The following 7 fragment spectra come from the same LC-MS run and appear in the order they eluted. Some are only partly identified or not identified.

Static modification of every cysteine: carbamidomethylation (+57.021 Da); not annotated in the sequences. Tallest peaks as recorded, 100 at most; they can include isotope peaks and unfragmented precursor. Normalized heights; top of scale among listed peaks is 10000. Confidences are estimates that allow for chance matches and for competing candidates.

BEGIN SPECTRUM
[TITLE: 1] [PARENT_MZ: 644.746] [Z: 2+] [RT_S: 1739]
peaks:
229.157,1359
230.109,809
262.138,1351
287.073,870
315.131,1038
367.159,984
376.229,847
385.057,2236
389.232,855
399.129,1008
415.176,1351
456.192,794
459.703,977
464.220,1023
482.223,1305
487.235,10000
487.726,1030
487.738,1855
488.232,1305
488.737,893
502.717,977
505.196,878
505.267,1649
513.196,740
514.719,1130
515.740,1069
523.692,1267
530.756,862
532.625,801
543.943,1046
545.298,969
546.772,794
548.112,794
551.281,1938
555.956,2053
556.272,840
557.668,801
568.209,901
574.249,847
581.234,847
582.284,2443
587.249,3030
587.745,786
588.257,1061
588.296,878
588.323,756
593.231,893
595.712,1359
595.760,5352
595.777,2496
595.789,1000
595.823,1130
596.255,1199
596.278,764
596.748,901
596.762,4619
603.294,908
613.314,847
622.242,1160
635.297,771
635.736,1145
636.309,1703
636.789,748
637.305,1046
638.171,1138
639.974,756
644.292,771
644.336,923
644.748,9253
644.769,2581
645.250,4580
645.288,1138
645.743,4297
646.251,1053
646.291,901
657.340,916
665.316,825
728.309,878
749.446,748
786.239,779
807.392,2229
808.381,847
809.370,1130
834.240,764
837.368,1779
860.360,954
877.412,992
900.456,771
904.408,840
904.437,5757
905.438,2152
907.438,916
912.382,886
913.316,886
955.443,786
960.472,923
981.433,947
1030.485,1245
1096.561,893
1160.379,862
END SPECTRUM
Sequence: CGS(+79.97)PTAMEIDK, 0.99
Peak identities: 262.138 y2, 287.073 b3-98, 385.057 b3, 487.235 y4-17, 515.740 y10-98^2, 595.760 precursor-98^2, 635.297 y5, 635.736 precursor-18^2, 644.748 precursor^2, 645.250 precursor^2 13C, 807.392 y7, 904.437 y8, 905.438 y8 13C, 1030.485 y10-98

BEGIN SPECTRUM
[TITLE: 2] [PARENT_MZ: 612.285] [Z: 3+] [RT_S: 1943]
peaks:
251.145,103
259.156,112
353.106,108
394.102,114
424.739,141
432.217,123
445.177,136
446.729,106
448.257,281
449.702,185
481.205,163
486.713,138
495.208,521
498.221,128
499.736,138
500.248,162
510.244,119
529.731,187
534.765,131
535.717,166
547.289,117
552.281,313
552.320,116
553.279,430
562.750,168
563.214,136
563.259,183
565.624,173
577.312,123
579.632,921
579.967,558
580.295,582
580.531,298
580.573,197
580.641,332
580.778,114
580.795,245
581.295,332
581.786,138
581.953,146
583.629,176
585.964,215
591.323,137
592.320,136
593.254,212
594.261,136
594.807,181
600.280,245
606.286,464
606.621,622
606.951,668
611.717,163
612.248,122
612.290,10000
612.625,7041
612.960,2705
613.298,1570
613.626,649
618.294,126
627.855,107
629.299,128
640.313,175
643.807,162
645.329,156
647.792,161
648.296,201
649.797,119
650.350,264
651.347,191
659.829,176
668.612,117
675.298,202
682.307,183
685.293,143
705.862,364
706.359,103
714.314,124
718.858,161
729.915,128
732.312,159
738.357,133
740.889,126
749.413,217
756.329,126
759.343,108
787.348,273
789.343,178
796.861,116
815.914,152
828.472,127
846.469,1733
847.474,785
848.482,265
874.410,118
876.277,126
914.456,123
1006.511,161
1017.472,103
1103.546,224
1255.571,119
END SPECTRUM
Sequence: TRS(+79.97)LHGPCPVTTFGPK, 0.55; else T(+79.97)RSLHGPCPVTTFGPK, 0.40
Peak identities, taking the likeliest candidate: 448.257 y4, 495.208 b8^2, 552.281 y10^2, 577.312 b5-98, 579.632 precursor-98^3, 579.967 precursor-98^3 13C, 593.254 b10^2, 594.807 b11-98^2, 606.286 precursor-18^3, 606.621 precursor-17^3, 606.951 precursor-17^3 13C, 612.290 precursor^3, 612.625 precursor^3 13C, 612.960 precursor^3 13C2, 613.298 precursor^3 13C3, 640.313 y12-18^2, 645.329 b12-98^2, 650.350 y6, 675.298 b5, 685.293 b12-18^2, 705.862 y13^2, 706.359 y13^2 13C, 714.314 b6-18, 718.858 b13-98^2, 732.312 b6, 749.413 y7, 759.343 b13-17^2, 787.348 b14-18^2, 828.472 y8-18, 846.469 y8, 847.474 y8 13C, 848.482 y8 13C2, 1006.511 y9, 1103.546 y10

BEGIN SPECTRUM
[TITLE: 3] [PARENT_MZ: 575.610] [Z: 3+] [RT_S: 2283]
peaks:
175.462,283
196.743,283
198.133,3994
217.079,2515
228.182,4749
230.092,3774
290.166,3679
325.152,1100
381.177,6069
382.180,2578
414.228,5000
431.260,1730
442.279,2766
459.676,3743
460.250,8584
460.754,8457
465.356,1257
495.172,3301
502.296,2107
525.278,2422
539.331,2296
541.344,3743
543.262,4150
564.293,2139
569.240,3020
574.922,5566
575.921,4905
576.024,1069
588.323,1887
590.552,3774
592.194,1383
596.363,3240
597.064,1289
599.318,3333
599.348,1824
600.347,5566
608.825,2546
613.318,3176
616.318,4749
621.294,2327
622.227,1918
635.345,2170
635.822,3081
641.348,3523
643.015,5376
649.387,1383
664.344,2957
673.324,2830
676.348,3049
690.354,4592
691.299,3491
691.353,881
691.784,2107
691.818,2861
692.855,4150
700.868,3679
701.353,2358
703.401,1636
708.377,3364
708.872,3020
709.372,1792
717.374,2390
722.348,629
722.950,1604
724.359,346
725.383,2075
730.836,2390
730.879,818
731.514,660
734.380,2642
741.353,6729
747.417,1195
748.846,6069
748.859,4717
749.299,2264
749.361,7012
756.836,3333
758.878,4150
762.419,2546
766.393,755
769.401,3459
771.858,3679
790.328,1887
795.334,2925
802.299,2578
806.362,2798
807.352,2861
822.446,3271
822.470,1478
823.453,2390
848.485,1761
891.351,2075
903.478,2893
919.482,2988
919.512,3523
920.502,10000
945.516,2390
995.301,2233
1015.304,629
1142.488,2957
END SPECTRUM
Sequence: ALQTS(+79.97)PQPPEGPGLPR, 0.70; else ALQT(+79.97)SPQPPEGPGLPR, 0.20
Peak identities, taking the likeliest candidate: 290.166 y6-17^2, 414.228 b4, 442.279 y4, 460.250 y9^2, 460.754 y9^2 13C, 539.331 y5, 564.293 y11-17^2, 596.363 y6, 708.377 b7-98, 725.383 y7, 822.446 y8, 823.453 y8 13C, 919.512 y9

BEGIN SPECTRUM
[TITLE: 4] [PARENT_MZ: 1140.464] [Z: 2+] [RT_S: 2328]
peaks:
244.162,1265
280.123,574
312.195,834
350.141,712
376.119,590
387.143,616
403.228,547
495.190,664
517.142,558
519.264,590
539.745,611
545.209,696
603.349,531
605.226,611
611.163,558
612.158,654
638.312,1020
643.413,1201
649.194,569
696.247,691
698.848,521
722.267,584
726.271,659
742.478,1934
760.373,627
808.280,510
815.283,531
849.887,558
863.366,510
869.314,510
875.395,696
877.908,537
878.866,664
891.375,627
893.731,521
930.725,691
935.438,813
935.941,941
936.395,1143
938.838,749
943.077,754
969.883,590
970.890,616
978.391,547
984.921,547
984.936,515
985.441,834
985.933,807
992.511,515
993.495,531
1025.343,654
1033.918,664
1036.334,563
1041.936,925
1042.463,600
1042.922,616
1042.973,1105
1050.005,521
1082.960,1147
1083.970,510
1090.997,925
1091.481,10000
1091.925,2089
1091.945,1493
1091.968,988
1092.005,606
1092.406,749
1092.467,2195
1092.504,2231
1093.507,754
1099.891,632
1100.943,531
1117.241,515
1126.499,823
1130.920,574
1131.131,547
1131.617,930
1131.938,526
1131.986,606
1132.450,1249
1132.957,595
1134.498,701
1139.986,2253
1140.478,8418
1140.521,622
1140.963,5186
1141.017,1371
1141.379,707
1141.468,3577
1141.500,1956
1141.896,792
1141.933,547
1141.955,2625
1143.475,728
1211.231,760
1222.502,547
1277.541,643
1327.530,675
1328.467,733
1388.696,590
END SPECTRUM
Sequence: S(+79.97)GSPSDNS(+79.97)GAEEMEVSLAKPK, 0.25; else S(+79.97)GSPS(+79.97)DNSGAEEMEVSLAKPK, 0.25; else S(+79.97)GS(+79.97)PSDNSGAEEMEVSLAKPK, 0.15; else SGS(+79.97)PSDNS(+79.97)GAEEMEVSLAKPK, 0.15; else none of these, 0.20
Peak identities, taking the likeliest candidate: 244.162 y2, 611.163 b6, 643.413 y6, 742.478 y7, 936.395 y17^2, 969.883 b19-98^2, 984.936 y18^2, 985.441 y18^2 13C, 1091.481 precursor-98^2, 1131.617 y10, 1131.938 precursor-17^2, 1388.696 y13

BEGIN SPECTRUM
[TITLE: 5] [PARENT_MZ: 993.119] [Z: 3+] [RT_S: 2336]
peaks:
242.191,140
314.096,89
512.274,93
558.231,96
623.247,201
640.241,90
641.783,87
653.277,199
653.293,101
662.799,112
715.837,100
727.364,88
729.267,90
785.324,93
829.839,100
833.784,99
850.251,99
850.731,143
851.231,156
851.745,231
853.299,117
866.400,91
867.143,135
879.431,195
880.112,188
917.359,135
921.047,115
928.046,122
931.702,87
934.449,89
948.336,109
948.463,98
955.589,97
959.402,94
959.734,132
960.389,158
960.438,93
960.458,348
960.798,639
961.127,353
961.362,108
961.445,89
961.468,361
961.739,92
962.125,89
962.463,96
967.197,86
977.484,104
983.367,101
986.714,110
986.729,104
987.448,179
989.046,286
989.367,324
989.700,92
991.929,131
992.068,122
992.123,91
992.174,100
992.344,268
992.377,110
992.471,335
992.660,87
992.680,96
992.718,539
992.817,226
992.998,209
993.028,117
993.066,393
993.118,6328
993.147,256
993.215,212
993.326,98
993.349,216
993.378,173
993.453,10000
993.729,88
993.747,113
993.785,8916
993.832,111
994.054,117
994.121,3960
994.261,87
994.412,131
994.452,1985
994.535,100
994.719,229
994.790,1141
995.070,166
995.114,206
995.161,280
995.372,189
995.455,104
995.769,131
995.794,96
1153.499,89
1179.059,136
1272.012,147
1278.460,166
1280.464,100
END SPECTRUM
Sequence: S(+79.97)SSPALKPKPNPPSPENTAS(+79.97)SAPVDWR, 0.10; else S(+79.97)SSPALKPKPNPPS(+79.97)PENTASSAPVDWR, 0.10; else S(+79.97)SSPALKPKPNPPSPENTASS(+79.97)APVDWR, 0.05; else S(+79.97)SSPALKPKPNPPSPENT(+79.97)ASSAPVDWR, 0.05; else none of these, 0.70
Peak identities, taking the likeliest candidate: 623.247 b6, 879.431 y24^3, 960.458 precursor-98^3, 960.798 precursor-98^3 13C, 961.127 precursor-98^3 13C2, 961.468 precursor-98^3 13C3, 987.448 precursor-17^3, 993.118 precursor^3, 1153.499 b22^2

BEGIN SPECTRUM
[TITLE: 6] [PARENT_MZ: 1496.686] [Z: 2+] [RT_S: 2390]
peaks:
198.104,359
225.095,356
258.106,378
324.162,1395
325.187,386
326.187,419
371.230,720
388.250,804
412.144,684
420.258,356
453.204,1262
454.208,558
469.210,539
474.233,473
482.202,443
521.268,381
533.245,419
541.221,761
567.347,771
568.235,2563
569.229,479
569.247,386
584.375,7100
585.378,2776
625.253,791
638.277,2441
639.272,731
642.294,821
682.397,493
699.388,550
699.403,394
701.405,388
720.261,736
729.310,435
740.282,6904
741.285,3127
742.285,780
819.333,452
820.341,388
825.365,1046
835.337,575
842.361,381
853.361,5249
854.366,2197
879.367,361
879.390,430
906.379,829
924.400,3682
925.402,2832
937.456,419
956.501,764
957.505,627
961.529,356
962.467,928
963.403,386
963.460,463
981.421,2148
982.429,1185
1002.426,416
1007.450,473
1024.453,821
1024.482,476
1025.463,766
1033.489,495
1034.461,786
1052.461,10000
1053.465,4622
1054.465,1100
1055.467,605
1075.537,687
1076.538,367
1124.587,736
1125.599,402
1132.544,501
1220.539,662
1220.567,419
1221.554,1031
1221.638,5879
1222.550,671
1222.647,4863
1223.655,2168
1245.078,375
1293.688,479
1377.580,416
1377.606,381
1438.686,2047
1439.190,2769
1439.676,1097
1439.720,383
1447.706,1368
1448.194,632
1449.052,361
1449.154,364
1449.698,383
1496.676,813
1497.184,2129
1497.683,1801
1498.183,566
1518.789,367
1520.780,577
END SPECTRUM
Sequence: SHVEDGDIAGAPASS(+79.97)PEAPPAEQDPVQLK, 0.55; else SHVEDGDIAGAPAS(+79.97)SPEAPPAEQDPVQLK, 0.40
Peak identities, taking the likeliest candidate: 225.095 b2, 258.106 int. EQ, 324.162 b3, 325.187 int. PVQ, 371.230 y3-17, 388.250 y3, 453.204 b4, 454.208 b4 13C, 541.221 int. PAEQD, 567.347 y5-17, 568.235 b5, 584.375 y5, 585.378 y5 13C, 625.253 b6, 638.277 int. PPAEQD, 699.403 y6, 740.282 b7, 741.285 b7 13C, 742.285 b7 13C2, 825.365 a8, 835.337 b8-18, 853.361 b8, 854.366 b8 13C, 906.379 b9-18, 924.400 b9, 925.402 b9 13C, 956.501 y8, 957.505 y8 13C, 963.403 b10-18, 981.421 b10, 982.429 b10 13C, 1034.461 b11-18, 1052.461 b11, 1053.465 b11 13C, 1054.465 b11 13C2, 1055.467 b11 13C3, 1124.587 y10, 1125.599 y10 13C, 1220.567 b13, 1221.638 y11, 1222.647 y11 13C, 1223.655 y11 13C2, 1447.706 precursor-98^2, 1496.676 precursor^2, 1497.184 precursor^2 13C, 1497.683 precursor^2 13C2, 1498.183 precursor^2 13C3, 1518.789 y14

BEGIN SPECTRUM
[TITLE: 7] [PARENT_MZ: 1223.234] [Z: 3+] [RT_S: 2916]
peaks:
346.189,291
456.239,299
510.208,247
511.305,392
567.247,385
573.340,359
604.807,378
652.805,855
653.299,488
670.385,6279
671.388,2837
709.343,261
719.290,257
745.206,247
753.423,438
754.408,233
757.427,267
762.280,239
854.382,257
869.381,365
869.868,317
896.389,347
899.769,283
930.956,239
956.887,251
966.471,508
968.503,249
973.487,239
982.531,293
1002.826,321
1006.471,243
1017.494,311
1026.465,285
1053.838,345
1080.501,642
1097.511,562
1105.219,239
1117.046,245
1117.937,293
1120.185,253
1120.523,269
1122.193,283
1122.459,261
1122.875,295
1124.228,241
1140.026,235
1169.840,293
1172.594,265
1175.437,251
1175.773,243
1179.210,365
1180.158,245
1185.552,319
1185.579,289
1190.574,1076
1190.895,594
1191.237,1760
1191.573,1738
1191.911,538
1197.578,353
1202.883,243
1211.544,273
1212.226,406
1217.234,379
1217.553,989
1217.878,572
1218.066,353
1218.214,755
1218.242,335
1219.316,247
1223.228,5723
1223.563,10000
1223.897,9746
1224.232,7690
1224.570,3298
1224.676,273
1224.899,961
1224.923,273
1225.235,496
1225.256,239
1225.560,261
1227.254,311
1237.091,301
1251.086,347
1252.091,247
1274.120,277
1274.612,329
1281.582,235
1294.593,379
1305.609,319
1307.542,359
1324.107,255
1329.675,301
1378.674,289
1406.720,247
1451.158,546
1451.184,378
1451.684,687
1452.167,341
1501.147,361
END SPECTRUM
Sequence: (-17.03)-QPTAEGSGSDAHSVESLTAQNLSLHSGTAT(+79.97)PPLTSR, 0.85; else none of these, 0.15
Peak identities: 510.208 b5, 567.247 b6, 573.340 y5, 652.805 y12^2, 670.385 y6, 671.388 y6 13C, 709.343 y13^2, 753.423 y7-98, 869.381 b18^2, 896.389 b19-17^2, 982.531 y10-98, 1006.471 y9-17, 1080.501 y10, 1120.185 y33^3, 1120.523 y33^3 13C, 1190.574 precursor-98^3, 1217.234 precursor-18^3, 1217.553 precursor-17^3, 1217.878 precursor-17^3 13C, 1218.214 precursor-17^3 13C2, 1223.228 precursor^3, 1223.563 precursor^3 13C, 1223.897 precursor^3 13C2, 1224.232 precursor^3 13C3, 1251.086 b25^2, 1274.120 y24^2, 1274.612 y24^2 13C, 1294.593 b26^2, 1307.542 b14, 1406.720 y14-98

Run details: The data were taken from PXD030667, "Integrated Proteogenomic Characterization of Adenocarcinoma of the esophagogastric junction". Sample origin: Homo sapiens. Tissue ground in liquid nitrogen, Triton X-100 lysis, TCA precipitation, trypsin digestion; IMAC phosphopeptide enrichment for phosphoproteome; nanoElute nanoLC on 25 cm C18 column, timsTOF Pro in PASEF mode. The protein sample was treated with trypsin for digestion.